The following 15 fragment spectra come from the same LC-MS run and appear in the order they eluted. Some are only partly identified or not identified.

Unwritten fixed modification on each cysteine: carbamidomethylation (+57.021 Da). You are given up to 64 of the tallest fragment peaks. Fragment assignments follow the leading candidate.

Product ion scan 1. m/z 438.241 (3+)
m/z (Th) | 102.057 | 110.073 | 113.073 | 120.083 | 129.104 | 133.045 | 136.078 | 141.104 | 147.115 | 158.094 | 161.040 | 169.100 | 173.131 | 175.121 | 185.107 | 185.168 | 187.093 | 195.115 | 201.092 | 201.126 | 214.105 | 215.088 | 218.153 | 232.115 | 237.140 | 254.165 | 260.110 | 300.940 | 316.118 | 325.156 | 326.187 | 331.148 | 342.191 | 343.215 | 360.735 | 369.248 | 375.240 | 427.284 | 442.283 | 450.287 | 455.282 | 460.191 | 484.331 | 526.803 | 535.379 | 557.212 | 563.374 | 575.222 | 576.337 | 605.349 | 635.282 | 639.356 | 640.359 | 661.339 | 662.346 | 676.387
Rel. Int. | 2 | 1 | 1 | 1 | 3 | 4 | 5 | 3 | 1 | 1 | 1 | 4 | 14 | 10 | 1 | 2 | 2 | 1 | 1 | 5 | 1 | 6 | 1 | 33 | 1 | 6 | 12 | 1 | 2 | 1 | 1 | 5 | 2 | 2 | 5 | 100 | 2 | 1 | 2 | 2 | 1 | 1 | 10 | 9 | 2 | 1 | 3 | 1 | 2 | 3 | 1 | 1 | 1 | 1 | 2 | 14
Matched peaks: 102.057 E immonium, 133.045 a1, 158.094 y1-17, 175.121 y1, 201.092 int. AE, 232.115 a2, 254.165 int. PR, 260.110 b2, 316.118 int. AED, 331.148 b3, 360.735 y6-17^2+, 369.248 y6^2+, 450.287 int. PRPV, 460.191 b4, 484.331 y4, 526.803 y9^2+, 557.212 b5-18, 563.374 int. PRPVI, 575.222 b5, 576.337 y10^2+
ID: CVAEDPRPVIR selected as M+1 [99%]

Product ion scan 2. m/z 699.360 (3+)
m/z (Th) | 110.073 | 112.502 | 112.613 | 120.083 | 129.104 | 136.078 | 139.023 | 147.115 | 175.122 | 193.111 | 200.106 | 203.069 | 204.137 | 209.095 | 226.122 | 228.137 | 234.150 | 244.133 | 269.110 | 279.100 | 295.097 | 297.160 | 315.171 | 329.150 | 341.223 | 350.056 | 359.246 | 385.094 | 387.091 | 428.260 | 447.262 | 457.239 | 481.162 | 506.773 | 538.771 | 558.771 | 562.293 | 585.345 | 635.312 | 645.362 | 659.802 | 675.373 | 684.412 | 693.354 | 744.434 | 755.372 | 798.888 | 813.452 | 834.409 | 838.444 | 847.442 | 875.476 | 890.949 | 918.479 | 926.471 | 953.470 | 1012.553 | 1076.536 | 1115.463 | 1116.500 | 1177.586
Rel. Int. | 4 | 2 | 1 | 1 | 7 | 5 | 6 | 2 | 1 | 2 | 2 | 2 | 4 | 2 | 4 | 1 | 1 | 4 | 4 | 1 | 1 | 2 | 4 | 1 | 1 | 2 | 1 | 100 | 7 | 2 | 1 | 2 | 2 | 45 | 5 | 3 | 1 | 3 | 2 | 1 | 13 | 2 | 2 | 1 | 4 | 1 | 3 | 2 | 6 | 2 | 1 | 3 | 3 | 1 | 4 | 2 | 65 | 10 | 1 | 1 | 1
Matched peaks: 120.083 F immonium, 129.104 y1-18, 147.115 y1, 226.122 b2-18, 234.150 y2, 244.133 b2, 297.160 b3-18, 315.171 b3, 428.260 b4, 538.771 y9^2+, 693.354 parent-17^3+, 755.372 y13^2+, 798.888 y14^2+, 834.409 y15^2+, 847.442 b8, 890.949 y16^2+, 918.479 b9, 926.471 y17^2+, 1076.536 y9, 1177.586 y10
ID: DKAIASFNATPEEERTTSK selected as M+1 [90%]

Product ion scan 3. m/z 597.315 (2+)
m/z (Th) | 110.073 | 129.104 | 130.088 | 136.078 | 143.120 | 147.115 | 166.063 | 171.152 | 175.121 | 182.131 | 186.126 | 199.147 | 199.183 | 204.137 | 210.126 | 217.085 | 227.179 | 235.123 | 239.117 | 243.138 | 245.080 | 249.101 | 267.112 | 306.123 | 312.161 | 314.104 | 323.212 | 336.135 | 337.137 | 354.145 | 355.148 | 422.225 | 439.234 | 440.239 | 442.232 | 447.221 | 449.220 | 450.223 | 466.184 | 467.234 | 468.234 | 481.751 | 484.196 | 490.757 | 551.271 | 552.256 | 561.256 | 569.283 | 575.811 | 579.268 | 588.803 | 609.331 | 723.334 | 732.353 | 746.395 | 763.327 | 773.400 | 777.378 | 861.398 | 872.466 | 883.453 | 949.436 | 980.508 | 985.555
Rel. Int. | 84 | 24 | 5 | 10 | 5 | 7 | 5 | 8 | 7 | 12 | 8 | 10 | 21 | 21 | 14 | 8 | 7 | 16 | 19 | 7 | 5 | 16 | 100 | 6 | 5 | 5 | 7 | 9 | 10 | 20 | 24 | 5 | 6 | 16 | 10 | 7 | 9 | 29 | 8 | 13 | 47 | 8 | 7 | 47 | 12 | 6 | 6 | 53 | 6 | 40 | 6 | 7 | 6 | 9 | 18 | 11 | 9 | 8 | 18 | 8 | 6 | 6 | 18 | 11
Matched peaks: 110.073 H immonium, 129.104 y1-18, 130.088 y1-17, 136.078 Y immonium, 147.115 y1, 186.126 a2, 204.137 y2, 422.225 b7-18^2+, 442.232 y7^2+, 481.751 y8-18^2+, 490.757 y8^2+, 588.803 parent-17^2+, 609.331 y5, 746.395 y6, 777.378 int. PHHYLE, 883.453 y7, 980.508 y8
ID: (carb)-GIPHHYLEGK [60%]

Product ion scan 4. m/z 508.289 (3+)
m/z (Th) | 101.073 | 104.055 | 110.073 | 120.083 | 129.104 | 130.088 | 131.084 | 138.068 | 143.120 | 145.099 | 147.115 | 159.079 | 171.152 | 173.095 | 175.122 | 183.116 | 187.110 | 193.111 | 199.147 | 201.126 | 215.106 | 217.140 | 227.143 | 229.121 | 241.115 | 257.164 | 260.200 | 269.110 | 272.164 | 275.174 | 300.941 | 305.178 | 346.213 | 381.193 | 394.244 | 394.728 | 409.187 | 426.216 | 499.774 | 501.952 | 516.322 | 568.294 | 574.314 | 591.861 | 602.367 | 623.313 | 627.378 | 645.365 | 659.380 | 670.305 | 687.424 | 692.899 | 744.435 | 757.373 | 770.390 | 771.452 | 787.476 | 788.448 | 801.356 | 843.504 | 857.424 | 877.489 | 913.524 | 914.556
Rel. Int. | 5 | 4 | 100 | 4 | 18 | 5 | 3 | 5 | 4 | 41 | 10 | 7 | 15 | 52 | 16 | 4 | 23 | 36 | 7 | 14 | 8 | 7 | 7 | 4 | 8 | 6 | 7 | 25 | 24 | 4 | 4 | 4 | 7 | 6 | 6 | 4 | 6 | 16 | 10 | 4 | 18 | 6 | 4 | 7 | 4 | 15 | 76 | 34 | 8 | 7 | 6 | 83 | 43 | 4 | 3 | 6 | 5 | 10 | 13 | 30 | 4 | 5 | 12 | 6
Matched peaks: 104.055 M immonium, 110.073 H immonium, 175.122 y1, 241.115 a2, 257.164 y2-17, 269.110 b2, 501.952 parent-18^3+, 568.294 b11^2+, 591.861 y11^2+, 627.378 y12^2+, 687.424 y7, 692.899 y13^2+, 913.524 y9
ID: HMALRPEGTAAIVR selected as M+1 [99%]

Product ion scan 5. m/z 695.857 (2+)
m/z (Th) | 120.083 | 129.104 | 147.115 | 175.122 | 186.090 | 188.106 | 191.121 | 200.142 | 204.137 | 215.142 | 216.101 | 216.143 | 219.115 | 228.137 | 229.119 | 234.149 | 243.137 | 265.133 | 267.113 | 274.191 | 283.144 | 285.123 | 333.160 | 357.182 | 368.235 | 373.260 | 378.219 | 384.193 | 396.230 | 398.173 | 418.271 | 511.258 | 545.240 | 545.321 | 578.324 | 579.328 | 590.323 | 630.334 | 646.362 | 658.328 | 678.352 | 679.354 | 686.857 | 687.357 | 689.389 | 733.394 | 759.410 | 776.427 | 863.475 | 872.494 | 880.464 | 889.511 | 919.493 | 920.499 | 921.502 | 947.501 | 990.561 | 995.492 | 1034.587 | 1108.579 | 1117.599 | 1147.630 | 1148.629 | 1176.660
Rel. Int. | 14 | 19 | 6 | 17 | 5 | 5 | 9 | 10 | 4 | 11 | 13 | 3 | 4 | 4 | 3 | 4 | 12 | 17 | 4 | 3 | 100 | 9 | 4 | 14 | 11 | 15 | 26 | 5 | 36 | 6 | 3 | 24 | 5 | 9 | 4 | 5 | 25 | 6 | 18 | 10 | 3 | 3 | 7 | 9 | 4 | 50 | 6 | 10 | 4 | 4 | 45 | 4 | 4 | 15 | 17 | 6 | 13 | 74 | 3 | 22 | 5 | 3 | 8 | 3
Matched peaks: 120.083 F immonium, 175.122 y1, 229.119 int. ID, 265.133 b3-18, 274.191 y2, 283.144 b3, 368.235 a4, 373.260 y3, 378.219 b4-18, 396.230 b4, 511.258 b5, 630.334 a6, 646.362 y6, 658.328 b6, 686.857 parent-18^2+, 687.357 parent-18^2+ 13C, 733.394 y7, 880.464 y8, 995.492 y9, 1108.579 y10
ID: D(-h2o)GKIDFSTGDVVR [85%]

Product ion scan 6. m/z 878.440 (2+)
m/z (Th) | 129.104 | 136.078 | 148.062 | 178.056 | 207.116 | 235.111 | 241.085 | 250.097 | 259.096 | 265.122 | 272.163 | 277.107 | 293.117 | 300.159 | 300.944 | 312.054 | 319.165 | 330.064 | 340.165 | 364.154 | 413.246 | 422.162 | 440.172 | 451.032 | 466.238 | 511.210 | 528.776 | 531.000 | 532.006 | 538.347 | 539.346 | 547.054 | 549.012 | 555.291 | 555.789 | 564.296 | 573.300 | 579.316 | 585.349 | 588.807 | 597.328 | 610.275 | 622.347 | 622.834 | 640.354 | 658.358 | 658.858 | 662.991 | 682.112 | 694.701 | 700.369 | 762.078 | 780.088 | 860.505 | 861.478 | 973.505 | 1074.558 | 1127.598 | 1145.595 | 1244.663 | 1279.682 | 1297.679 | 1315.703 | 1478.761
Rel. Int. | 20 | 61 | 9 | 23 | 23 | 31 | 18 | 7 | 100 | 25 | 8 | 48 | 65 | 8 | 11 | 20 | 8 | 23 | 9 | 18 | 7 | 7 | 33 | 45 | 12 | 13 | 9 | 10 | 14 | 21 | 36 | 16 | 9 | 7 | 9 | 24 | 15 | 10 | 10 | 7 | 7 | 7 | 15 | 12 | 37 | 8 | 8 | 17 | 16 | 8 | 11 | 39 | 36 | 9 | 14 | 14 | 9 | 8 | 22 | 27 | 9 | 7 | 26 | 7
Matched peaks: 136.078 Y immonium, 148.062 y1, 259.096 y2-18, 272.163 int. VTA, 277.107 y2, 364.154 int. AYE, 422.162 y3-18, 440.172 y3, 511.210 y4, 528.776 b11-18^2+, 564.296 b12-18^2+, 573.300 b12^2+, 585.349 b6, 610.275 y5, 622.834 b13^2+, 658.358 b14^2+, 658.858 b14^2+ 13C, 700.369 b7, 973.505 b10, 1074.558 b11, 1145.595 b12, 1244.663 b13, 1297.679 b14-18, 1315.703 b14, 1478.761 b15
ID: ATKGNIDSSVTAVAYEE selected as M+1 [99%]

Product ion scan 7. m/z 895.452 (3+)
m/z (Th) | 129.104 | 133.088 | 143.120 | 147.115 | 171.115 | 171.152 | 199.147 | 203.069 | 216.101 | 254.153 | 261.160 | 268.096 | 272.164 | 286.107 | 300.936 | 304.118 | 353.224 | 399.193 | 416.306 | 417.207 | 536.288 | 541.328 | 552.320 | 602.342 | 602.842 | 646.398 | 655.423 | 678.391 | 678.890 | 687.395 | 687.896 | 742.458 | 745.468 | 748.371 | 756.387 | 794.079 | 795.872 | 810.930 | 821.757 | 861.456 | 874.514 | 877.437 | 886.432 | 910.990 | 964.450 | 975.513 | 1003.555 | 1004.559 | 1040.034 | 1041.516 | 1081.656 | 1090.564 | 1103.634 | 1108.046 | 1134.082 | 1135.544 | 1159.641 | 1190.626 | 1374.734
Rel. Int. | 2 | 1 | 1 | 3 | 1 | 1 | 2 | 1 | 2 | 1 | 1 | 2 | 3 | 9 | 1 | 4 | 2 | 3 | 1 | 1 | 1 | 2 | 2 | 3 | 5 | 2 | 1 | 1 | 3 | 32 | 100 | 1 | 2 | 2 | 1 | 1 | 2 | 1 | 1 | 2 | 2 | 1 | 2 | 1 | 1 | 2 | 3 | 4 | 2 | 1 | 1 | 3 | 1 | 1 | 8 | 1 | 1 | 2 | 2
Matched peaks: 129.104 y1-18, 147.115 y1, 203.069 b2, 286.107 b3-18, 304.118 b3, 399.193 b4-18, 417.207 b4, 541.328 y10^2+, 655.423 y6, 742.458 y7, 794.079 y22^3+, 810.930 y15^2+, 861.456 y16^2+, 910.990 y17^2+, 975.513 y18^2+, 1040.034 y19^2+, 1081.656 y10, 1090.564 y20^2+, 1134.082 y21^2+, 1190.626 y22^2+
ID: DSTLSTEEVTHDEASPNKSPLNALK selected as M+1 [99%]

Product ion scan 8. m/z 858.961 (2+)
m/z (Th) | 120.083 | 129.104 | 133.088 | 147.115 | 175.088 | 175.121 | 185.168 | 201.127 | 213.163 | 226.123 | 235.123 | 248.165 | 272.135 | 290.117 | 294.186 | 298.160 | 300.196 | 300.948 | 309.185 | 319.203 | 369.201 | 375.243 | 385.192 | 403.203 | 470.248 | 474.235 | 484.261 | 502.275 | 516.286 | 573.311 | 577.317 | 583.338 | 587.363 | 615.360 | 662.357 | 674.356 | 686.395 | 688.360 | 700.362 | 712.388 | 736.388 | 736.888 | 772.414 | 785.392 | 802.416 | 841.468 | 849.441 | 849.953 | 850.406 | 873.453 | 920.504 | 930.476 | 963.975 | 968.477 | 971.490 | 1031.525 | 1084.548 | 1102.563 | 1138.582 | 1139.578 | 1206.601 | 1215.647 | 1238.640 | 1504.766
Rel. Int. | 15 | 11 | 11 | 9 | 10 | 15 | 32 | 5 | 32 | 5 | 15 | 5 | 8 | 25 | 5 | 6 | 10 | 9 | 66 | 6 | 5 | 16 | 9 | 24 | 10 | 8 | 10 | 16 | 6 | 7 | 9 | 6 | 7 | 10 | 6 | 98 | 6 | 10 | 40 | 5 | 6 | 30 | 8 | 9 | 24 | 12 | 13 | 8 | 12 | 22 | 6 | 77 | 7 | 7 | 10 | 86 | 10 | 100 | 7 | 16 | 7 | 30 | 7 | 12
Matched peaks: 175.121 y1, 185.168 a2, 201.127 int. LS, 213.163 b2, 226.123 int. QP, 290.117 int. SW(ox), 300.196 b3, 375.243 y3, 385.192 int. LSW(ox)-18, 403.203 int. LSW(ox), 484.261 b4-18, 502.275 b4, 516.286 int. LSW(ox)L, 587.363 a5, 615.360 b5, 674.356 y6, 686.395 b6, 700.362 y13-18^2+, 785.392 y7-17, 802.416 y7, 849.953 parent-18^2+, 873.453 y8, 930.476 y9, 1031.525 y10, 1084.548 y11-18, 1102.563 y11, 1215.647 y12, 1504.766 y14
ID: VLSW(ox)LATGAQPSDTVR [90%]

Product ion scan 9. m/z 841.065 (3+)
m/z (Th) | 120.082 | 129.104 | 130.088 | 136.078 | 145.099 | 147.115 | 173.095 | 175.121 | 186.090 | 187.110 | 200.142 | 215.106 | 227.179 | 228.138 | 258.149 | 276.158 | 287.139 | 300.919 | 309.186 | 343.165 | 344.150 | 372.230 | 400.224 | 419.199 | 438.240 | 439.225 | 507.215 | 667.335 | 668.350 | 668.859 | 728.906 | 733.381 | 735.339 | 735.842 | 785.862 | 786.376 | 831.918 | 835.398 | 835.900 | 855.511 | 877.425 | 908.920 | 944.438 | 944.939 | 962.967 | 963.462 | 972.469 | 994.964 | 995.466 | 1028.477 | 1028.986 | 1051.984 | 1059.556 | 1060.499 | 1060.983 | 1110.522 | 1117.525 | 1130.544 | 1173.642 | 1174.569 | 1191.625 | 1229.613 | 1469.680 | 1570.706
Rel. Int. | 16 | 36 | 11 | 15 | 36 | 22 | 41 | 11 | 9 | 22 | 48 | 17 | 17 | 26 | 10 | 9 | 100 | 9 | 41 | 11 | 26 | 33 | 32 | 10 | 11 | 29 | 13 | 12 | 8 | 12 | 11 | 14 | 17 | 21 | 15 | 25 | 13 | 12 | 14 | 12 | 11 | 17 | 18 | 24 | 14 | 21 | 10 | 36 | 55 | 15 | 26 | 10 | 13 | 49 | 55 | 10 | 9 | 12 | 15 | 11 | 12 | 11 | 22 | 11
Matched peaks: 120.082 F immonium, 129.104 y1-18, 130.088 y1-17, 136.078 Y immonium, 145.099 a2, 147.115 y1, 173.095 b2, 186.090 int. AN, 200.142 int. NI-28, 228.138 int. NI, 258.149 y2-18, 276.158 y2, 287.139 b3, 344.150 int. DID, 372.230 a4, 400.224 b4, 419.199 int. TAM(ox)V, 439.225 y3, 507.215 int. DIDY, 667.335 y5, 735.339 y12^2+, 735.842 y12^2+ 13C, 785.862 y13^2+, 835.398 y14^2+, 835.900 y14^2+ 13C, 908.920 y15^2+, 944.438 y16^2+, 944.939 y16^2+ 13C, 962.967 y17-64^2+, 963.462 y17-64^2+ 13C, 994.964 y17^2+, 995.466 y17^2+ 13C, 1110.522 y9, 1130.544 b11-17, 1469.680 y12, 1570.706 y13
ID: TANIMTAM(ox)VTPFDDRGDIDYEK selected as M+2 [99%]

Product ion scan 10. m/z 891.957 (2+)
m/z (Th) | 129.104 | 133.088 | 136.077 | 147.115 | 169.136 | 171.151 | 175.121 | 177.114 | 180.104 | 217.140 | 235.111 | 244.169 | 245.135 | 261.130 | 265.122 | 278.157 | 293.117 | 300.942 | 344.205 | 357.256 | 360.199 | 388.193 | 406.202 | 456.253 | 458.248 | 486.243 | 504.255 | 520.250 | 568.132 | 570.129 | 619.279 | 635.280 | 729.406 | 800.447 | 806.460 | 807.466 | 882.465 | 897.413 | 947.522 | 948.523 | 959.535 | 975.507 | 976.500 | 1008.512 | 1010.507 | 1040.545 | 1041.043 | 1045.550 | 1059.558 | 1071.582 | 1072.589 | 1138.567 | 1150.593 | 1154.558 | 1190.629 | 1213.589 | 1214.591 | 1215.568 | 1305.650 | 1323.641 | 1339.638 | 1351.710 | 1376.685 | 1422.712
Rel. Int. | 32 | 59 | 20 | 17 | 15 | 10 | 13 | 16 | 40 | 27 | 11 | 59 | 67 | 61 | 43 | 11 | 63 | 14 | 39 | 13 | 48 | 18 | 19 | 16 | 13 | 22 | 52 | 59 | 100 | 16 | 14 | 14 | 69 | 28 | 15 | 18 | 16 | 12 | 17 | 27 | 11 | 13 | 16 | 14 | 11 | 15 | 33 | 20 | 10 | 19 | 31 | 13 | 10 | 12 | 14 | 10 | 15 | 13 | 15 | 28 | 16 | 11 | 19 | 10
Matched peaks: 129.104 y1-18, 136.077 Y immonium, 147.115 y1, 261.130 b2, 278.157 y2, 360.199 b3, 486.243 y4-18, 504.255 y4, 619.279 y5, 976.500 y8-18, 1138.567 y10, 1323.641 y13, 1422.712 y14
ID: LM(ox)VVGGAGSLYVDPEMK selected as M+1 [40%]; or LMVVGGAGSLYVDPEM(ox)K selected as M+1 [40%]; or LMVVGGAGSLYVDP(ox)EMK selected as M+1 [20%]

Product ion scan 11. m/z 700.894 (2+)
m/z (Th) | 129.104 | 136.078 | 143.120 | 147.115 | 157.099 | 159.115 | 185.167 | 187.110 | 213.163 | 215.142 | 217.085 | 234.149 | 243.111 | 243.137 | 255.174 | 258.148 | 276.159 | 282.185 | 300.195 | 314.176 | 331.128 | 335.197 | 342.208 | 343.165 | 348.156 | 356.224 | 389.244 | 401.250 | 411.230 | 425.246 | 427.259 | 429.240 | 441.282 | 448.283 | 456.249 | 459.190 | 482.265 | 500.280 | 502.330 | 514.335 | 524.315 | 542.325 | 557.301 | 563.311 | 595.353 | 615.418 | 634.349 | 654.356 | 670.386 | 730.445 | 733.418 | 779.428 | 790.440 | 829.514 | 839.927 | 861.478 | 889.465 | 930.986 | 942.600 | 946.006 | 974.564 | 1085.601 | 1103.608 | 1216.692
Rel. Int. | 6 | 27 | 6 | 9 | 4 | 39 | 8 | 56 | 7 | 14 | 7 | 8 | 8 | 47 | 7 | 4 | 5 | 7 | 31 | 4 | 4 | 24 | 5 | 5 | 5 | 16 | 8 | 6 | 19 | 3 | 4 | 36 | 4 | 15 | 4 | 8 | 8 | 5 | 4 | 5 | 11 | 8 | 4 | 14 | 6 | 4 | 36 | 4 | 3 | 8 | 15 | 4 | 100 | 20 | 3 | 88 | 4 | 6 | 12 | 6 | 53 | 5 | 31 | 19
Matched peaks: 129.104 y1-18, 147.115 y1, 217.085 b2, 258.148 y2-18, 276.159 y2, 331.128 b3, 389.244 y3, 459.190 b4, 502.330 y4, 615.418 y5, 730.445 y6, 829.514 y7, 942.600 y8
ID: TN(deam)NQIVDIIIEK [90%]

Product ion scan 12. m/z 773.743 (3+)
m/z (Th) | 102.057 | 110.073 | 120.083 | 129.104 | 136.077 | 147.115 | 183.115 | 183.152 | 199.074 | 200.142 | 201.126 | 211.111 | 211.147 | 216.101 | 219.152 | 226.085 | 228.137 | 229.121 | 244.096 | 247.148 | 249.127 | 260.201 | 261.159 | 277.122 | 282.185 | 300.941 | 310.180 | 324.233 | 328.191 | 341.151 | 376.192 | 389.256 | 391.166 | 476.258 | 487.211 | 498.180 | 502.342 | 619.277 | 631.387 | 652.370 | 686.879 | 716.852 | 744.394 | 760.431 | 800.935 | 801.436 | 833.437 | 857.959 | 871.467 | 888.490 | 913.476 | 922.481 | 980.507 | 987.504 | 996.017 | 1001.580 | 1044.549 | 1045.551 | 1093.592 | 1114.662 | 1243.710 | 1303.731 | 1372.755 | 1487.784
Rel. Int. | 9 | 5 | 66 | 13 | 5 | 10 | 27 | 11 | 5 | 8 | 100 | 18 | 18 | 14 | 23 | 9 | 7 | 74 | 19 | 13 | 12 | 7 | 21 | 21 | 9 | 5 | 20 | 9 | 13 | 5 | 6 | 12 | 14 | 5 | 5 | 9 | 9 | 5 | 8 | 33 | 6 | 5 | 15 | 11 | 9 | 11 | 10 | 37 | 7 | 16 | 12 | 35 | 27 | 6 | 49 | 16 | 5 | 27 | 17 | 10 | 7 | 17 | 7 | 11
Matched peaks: 102.057 a1, 120.083 F immonium, 129.104 y1-18, 147.115 y1, 200.142 int. NL-28, 201.126 a2, 211.111 b2-18, 216.101 int. EN-28, 219.152 int. VF-28, 226.085 int. EN-18, 228.137 int. NL, 229.121 b2, 244.096 int. EN, 247.148 int. VF, 249.127 int. FE-28, 261.159 y2, 277.122 int. FE, 310.180 b3-18, 328.191 b3, 376.192 int. VFE, 389.256 y3, 391.166 int. FEN, 487.211 int. LDEE, 502.342 y4, 631.387 y5, 686.879 y11^2+, 744.394 y12^2+, 760.431 y6, 800.935 y13^2+, 801.436 y13^2+ 13C, 857.959 y14^2+, 871.467 y7-17, 888.490 y7, 913.476 y15-18^2+, 922.481 y15^2+, 987.504 y16-17^2+, 996.017 y16^2+, 1001.580 y8, 1045.551 y17^2+, 1114.662 y9, 1243.710 y10, 1372.755 y11, 1487.784 y12
ID: EVVFENLDEELLQEELKNK selected as M+1 [99%]

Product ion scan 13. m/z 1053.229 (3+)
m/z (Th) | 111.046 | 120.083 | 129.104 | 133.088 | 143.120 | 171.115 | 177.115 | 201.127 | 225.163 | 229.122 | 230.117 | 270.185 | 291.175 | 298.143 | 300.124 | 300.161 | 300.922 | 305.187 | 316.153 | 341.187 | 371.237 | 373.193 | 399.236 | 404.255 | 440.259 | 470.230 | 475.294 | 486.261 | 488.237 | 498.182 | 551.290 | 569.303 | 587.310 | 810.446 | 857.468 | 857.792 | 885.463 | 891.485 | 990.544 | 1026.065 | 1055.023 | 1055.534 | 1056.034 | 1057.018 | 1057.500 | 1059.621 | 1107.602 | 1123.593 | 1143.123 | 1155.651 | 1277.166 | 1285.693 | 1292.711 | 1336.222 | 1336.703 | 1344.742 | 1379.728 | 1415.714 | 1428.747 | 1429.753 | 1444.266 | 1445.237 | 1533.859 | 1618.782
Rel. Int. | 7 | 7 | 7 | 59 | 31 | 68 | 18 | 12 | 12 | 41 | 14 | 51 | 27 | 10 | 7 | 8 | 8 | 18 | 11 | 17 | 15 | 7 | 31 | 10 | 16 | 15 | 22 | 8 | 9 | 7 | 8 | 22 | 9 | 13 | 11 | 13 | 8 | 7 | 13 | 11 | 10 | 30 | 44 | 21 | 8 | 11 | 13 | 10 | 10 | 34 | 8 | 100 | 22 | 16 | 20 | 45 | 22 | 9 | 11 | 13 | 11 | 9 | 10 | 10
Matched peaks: 120.083 F immonium, 129.104 y1-18, 143.120 a2, 171.115 b2, 270.185 b3, 298.143 int. VES-18, 305.187 y3, 316.153 int. VES, 404.255 y4, 475.294 y5, 486.261 b5, 569.303 b6-18, 587.310 b6, 990.544 y18^2+, 1026.065 y19^2+, 1107.602 y20^2+, 1143.123 y21^2+, 1155.651 y11, 1277.166 y24-17^2+, 1285.693 y24^2+, 1292.711 y12, 1379.728 y26^2+, 1533.859 y14
ID: AVVESTPSTAYAAEFVLQHPEQNLVAVASK selected as M+1 [90%]

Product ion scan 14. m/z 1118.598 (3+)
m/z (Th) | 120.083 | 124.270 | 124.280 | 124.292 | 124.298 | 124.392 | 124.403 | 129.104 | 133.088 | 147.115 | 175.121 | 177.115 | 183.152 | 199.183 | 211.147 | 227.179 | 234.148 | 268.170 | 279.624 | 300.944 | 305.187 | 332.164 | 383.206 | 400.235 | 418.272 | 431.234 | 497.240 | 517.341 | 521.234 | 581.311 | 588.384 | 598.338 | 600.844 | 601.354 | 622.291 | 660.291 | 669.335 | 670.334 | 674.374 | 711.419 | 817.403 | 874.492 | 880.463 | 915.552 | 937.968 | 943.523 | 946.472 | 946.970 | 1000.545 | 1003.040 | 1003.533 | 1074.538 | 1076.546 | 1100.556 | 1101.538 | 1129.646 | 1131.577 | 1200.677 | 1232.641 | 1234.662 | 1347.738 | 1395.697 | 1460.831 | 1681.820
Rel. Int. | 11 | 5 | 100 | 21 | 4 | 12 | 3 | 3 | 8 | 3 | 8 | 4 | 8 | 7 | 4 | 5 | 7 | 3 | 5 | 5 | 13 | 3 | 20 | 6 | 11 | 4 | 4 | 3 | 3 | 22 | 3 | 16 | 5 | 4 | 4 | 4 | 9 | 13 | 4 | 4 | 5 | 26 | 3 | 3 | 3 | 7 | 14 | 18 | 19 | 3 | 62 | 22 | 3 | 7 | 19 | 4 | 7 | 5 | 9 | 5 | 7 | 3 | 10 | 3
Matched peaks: 120.083 F immonium, 129.104 y1-18, 147.115 y1, 199.183 a2, 227.179 b2, 234.148 y2, 268.170 int. PIG, 305.187 y3, 418.272 y4, 497.240 int. PIGDN, 517.341 y5, 588.384 y6, 600.844 b11^2+, 674.374 b12^2+, 943.523 y9, 946.472 y18^2+, 946.970 y18^2+ 13C, 1000.545 y10, 1076.546 y20^2+, 1129.646 b10, 1131.577 y11, 1200.677 b11, 1232.641 y12, 1347.738 b12, 1395.697 y13, 1460.831 b13
ID: LIGEFNKIDVAFLPIGDNYTMGPEEAVIASK selected as M+2 [99%]

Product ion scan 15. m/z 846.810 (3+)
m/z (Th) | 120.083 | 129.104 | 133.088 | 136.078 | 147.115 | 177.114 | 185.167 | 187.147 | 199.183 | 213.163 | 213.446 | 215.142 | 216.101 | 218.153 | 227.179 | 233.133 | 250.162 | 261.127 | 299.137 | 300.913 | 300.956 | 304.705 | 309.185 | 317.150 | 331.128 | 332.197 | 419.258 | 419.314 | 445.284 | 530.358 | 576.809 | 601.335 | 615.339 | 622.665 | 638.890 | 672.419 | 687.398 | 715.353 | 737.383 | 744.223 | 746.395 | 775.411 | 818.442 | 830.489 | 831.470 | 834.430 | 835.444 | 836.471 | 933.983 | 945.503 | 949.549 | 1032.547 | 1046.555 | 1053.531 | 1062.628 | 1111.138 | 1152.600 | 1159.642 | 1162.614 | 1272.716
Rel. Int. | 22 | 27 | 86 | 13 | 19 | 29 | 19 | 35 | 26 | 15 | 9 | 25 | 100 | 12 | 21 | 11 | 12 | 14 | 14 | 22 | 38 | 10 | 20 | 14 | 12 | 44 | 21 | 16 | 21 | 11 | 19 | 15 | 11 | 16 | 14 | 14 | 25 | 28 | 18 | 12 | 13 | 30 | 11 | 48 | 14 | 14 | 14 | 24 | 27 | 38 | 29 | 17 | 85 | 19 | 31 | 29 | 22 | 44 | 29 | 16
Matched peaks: 129.104 y1-18, 147.115 y1, 216.101 b2, 218.153 y2, 299.137 b3-18, 317.150 b3, 331.128 int. TND, 332.197 y3, 445.284 y4, 672.419 y6, 830.489 y8, 945.503 y9, 1046.555 y10, 1053.531 b10, 1062.628 y20^2+, 1111.138 y21^2+, 1152.600 b11, 1159.642 y11, 1272.716 y12
ID: NTTPPVLTNDVILITDGTNLLNAK selected as M+1 [99%]

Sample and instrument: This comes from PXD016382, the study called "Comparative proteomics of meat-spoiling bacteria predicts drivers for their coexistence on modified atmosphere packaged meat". Sample conditions: material: bacterial cells; medium: meat simulation medium; time: exponential growth phase. The digestion used trypsin. Instrument: Q Exactive HF-X; fragmentation: HCD.